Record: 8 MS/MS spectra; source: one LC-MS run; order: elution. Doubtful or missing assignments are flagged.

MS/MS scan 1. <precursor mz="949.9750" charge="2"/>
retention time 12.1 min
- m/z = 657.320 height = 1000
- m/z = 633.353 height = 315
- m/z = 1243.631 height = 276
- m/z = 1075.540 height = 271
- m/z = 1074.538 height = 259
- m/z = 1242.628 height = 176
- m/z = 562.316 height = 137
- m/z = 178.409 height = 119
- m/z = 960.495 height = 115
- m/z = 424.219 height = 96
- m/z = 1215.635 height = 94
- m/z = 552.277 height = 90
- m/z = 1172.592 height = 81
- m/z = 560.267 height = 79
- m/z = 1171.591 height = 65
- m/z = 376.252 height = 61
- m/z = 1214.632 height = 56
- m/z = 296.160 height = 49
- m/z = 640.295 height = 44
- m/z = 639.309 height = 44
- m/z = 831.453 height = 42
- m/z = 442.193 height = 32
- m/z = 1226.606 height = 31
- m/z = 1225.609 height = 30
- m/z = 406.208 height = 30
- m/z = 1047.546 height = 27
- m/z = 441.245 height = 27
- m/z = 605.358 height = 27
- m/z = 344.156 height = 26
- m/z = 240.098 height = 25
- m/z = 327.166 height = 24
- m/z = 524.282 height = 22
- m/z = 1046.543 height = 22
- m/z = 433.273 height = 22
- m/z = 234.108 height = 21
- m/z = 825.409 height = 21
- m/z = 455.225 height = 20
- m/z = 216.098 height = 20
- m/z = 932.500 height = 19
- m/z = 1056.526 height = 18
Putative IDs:
  [+304.2071]-AGEAPTENPAPPTQQS, 0.99
Specificity: one end was not made by the enzyme
Residues the ladder does not order: P5-T6, P12-Q14, Q15-S16
Identified fragments:
y2-H2O+	216.098
y2+	234.108
int PPT	296.160
int PTQ	327.166
y3-H2O+	344.156
b1+	376.252
int PPTQ	424.219
b2+	433.273
int PTEN	442.193
int PTQQ	455.225
int PPTQQ	552.277
y5+	560.267
b3+	562.316
a4+	605.358
b4+	633.353
y6-H2O+	639.309
y6-NH3+	640.295
y6+	657.320
y8+	825.409
b6+	831.453
a7+	932.500
b7+	960.495
a8+	1046.543
a8+ isotope	1047.546
b8-H2O+	1056.526
b8+	1074.538
b8+ isotope	1075.540
b9+	1171.591
b9+ isotope	1172.592
a10+	1214.632
b10-NH3+	1225.609
b10-NH3+ isotope	1226.606
b10+	1242.628

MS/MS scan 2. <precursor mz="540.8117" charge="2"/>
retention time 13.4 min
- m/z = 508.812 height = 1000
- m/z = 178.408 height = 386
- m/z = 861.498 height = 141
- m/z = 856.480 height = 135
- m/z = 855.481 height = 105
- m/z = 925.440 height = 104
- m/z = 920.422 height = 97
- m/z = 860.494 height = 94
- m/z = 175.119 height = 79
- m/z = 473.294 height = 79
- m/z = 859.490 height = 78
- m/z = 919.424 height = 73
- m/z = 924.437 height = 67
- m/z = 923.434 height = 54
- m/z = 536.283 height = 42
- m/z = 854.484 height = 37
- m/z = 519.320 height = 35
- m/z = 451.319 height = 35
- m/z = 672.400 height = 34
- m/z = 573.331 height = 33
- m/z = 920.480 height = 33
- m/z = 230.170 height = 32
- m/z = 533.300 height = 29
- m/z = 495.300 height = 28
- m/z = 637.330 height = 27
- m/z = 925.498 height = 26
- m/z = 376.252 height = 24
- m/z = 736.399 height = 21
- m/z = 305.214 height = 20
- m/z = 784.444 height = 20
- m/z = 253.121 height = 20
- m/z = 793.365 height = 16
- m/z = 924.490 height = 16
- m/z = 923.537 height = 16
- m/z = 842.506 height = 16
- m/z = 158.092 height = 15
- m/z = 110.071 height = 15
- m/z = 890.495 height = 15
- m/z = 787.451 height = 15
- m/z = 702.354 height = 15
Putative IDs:
  [+304.2071]-AM[+15.9949]NVLGR, 0.65
  something unlisted, 0.35
Identified fragments:
y1-NH3+	158.092
y1+	175.119
tag ion	305.214
b1+	376.252
a2+	495.300
precursor-CH4SO++	508.812
b3-CH4SO+	573.331
b3+	637.330
b4-CH4SO+	672.400
b4+	736.399
b6-CH4SO+	842.506

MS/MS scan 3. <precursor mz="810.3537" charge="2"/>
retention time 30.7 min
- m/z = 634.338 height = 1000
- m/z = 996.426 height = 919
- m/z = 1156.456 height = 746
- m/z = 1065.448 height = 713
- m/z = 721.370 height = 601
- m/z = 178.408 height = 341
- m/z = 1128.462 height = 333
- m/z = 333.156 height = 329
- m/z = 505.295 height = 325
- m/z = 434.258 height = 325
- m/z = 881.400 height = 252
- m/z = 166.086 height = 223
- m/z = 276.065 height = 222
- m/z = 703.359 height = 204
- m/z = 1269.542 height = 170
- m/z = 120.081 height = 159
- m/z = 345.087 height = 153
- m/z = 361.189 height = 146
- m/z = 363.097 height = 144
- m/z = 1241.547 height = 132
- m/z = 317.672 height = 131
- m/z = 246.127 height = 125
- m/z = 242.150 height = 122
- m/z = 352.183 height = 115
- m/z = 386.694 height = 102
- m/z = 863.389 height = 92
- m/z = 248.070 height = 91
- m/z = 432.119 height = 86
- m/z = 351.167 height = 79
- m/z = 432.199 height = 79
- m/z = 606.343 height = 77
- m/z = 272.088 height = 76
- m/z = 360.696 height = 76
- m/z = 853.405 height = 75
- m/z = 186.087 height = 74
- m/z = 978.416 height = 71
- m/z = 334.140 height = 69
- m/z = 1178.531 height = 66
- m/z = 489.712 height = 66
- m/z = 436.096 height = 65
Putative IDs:
  [+304.2071]-EAESC[+57.0215]DC[+57.0215]LQGF, 0.99
Specificity: one end was not made by the enzyme
Residues the ladder does not order: Q9-G10
Identified fragments:
immonium F	120.081
y1+	166.086
int QG	186.087
int LQ	242.150
int SC[+57.0215]	248.070
int C[+57.0215]D	276.065
y3-H2O+	333.156
y3-NH3+	334.140
int SC[+57.0215]D-H2O	345.087
y3+	351.167
int SC[+57.0215]D	363.097
b1+	434.258
int C[+57.0215]DC[+57.0215]	436.096
b2+	505.295
a3+	606.343
b3+	634.338
b4-H2O+	703.359
b4+	721.370
a5+	853.405
b5-H2O+	863.389
b5+	881.400
b6-H2O+	978.416
b6+	996.426
a7+	1128.462
b7+	1156.456
a8+	1241.547
b8+	1269.542

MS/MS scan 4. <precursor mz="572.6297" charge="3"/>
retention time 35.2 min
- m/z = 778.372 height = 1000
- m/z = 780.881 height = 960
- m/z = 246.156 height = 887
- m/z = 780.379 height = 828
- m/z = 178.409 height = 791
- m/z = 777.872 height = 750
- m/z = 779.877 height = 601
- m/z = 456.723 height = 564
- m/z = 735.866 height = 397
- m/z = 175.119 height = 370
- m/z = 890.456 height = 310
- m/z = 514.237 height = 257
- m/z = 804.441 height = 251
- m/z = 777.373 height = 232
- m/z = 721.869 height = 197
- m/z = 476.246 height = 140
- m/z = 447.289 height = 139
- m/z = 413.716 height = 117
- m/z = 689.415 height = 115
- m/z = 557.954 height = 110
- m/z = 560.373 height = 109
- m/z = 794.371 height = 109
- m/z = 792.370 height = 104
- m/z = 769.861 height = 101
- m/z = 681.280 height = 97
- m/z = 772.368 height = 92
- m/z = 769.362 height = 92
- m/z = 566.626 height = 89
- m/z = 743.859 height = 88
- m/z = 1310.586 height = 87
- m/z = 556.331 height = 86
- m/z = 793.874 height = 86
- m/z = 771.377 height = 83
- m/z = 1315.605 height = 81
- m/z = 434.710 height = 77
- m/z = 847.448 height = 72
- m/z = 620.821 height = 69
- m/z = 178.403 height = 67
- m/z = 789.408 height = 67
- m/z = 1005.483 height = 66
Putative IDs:
  [+304.2071]-AALEDTLAETEAR, carrying a sodium ion in place of a proton (+21.982 Da) at an undetermined site, 0.90
Identified fragments:
y1+	175.119
y2+	246.156
b2+	447.289
y4+	476.246
y9++	514.237
b3+	560.373
precursor-H2O+++	566.626
b4+	689.415
y7+	789.408
y8+	890.456

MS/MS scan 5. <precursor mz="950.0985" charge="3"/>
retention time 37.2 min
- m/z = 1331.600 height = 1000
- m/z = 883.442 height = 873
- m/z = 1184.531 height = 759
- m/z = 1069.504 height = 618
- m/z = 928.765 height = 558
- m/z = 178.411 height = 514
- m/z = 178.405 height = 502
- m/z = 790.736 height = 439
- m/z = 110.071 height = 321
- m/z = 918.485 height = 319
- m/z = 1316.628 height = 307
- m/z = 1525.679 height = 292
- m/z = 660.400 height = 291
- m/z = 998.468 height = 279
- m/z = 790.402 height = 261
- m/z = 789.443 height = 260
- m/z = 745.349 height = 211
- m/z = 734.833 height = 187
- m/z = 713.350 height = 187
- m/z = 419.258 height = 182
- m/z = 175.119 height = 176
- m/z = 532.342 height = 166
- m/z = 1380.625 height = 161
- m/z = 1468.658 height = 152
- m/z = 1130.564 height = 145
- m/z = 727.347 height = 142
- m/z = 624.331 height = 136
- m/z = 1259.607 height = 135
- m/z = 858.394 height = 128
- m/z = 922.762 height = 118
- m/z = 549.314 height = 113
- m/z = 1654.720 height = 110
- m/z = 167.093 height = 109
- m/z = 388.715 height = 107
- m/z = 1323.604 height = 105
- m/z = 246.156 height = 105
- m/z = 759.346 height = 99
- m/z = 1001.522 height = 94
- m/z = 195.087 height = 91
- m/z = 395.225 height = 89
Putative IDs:
  [+304.2071]-NLQEEM[+15.9949]EEGHFDADGNYFLNR, 0.99
Specificity: one end was not made by the enzyme
Residues the ladder does not order: M6-E7, G15-Y17, F18-N20
Identified fragments:
immonium H	110.071
int GH-CO	167.093
y1+	175.119
int GH	195.087
b1+	419.258
b2+	532.342
y4+	549.314
b3+	660.400
y12++	734.833
b10++	759.346
b4+	789.443
y7+	883.442
b5+	918.485
precursor-CH4SO+++	928.765
y8+	998.468
b6-CH4SO+	1001.522
y9+	1069.504
b7-CH4SO+	1130.564
y10+	1184.531
b8-CH4SO+	1259.607
b9-CH4SO+	1316.628
b8+	1323.604
y11+	1331.600
b9+	1380.625
y12+	1468.658
y13+	1525.679
y14+	1654.720

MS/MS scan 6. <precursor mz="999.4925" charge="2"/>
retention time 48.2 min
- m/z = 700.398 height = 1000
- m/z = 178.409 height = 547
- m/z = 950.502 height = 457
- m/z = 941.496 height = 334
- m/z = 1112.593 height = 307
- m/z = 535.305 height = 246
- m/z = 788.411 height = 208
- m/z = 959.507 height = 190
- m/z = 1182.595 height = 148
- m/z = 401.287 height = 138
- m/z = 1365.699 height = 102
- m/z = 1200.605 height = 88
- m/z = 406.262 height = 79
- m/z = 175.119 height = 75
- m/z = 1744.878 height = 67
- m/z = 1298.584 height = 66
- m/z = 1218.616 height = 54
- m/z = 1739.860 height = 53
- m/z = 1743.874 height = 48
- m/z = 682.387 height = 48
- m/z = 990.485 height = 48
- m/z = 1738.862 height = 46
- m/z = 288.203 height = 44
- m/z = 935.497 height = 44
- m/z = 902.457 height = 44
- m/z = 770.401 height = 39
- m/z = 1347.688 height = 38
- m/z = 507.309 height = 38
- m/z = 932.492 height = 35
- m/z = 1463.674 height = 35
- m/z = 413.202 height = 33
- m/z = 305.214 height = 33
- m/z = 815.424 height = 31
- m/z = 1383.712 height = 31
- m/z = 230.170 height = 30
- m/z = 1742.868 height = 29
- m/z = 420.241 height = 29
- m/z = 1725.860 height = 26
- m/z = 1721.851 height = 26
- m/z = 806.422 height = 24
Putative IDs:
  [+304.2071]-TEPSS[+79.9663]PLSDPSDIIR, 0.85
  [+304.2071]-TEPS[+79.9663]SPLSDPSDIIR, 0.10
Residues the ladder does not order: P3-S5, P6-L7, P10-D12
Identified fragments for the leading candidate:
y1+	175.119
y2+	288.203
tag ion	305.214
y3+	401.287
b1+	406.262
int PLSD	413.202
a2+	507.309
b2+	535.305
y6-H2O+	682.387
y6+	700.398
b5-H3PO4+	788.411
y7+	815.424
y8+	902.457
precursor-H3PO4++	950.502
precursor-H2O++	990.485
y10+	1112.593
b9-H3PO4+	1200.605
b9+	1298.584
y13-H3PO4+	1365.699
y13+	1463.674

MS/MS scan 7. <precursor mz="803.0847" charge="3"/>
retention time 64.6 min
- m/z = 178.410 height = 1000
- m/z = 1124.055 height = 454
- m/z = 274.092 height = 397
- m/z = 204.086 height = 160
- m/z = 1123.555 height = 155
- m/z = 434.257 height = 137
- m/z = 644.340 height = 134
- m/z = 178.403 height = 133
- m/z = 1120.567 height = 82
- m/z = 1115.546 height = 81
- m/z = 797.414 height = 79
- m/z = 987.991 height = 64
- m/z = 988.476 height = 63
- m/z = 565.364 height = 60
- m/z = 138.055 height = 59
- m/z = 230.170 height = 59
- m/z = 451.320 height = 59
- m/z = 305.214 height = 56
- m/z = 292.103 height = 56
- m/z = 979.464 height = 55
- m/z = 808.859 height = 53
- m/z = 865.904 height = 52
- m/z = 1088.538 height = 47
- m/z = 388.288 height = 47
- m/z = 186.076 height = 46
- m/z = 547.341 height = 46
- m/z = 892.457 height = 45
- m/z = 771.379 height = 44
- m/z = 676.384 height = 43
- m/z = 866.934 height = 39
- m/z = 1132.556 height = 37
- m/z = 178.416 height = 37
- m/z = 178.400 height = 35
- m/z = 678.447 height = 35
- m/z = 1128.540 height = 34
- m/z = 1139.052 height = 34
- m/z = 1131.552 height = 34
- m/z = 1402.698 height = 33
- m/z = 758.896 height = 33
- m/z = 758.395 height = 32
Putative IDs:
  [+304.2071]-EIESEIDSEEELINK[+304.2071] with a sodium ion in place of a proton (+21.982 Da); the site is not settled, 0.90
Identified fragments:
tag ion	305.214
b1+	434.257
y1+	451.320
b2+	547.341
y2+	565.364
y8++	644.340
b3+	676.384
y3+	678.447
y10++	758.395
y10++ isotope	758.896
precursor-NH3+++	797.414
b5+	892.457
b7+	1120.567
y9+	1402.698

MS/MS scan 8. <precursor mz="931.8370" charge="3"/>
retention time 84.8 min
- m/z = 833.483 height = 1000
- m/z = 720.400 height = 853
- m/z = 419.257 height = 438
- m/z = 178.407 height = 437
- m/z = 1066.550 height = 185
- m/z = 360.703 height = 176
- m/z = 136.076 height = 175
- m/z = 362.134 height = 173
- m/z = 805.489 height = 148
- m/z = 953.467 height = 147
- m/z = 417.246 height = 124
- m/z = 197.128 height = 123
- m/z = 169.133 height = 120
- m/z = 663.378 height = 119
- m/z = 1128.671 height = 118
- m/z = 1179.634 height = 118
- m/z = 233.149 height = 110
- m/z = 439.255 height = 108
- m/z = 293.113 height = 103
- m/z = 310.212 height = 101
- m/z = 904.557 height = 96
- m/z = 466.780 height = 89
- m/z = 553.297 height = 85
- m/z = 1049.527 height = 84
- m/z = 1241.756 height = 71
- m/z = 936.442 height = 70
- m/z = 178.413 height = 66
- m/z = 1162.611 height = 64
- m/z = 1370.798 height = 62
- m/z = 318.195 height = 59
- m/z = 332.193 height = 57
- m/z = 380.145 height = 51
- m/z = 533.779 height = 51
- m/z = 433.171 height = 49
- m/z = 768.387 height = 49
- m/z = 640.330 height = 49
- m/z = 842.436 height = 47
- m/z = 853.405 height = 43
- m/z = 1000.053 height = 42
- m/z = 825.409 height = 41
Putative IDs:
  [+304.2071]-NPFGLVPVLENSQGQLIYESAIT, 0.90
Specificity: one end was not made by the enzyme
Residues the ladder does not order: P2-F3, V6-V8, N11-A21, I22-T23
Identified fragments:
immonium Y	136.076
int VP-CO	169.133
int VP	197.128
y2+	233.149
int YE	293.113
int LVP	310.212
int YES-H2O	362.134
int YES	380.145
b1+	419.257
int PVLE	439.255
int PVLEN	553.297
int PVLENS	640.330
b3+	663.378
b4+	720.400
a5+	805.489
b5+	833.483
b8+	1128.671
b9+	1241.756
b10+	1370.798

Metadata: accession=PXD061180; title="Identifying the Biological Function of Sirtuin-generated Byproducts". Sample organism: Homo sapiens. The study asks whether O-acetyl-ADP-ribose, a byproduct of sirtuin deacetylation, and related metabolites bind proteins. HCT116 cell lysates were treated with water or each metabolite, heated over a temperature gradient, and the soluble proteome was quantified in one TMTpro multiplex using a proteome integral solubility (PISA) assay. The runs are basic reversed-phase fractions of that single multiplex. Peptides were produced with trypsin as the protease. Fragmentation: HCD; instrument: Orbitrap Fusion Lumos.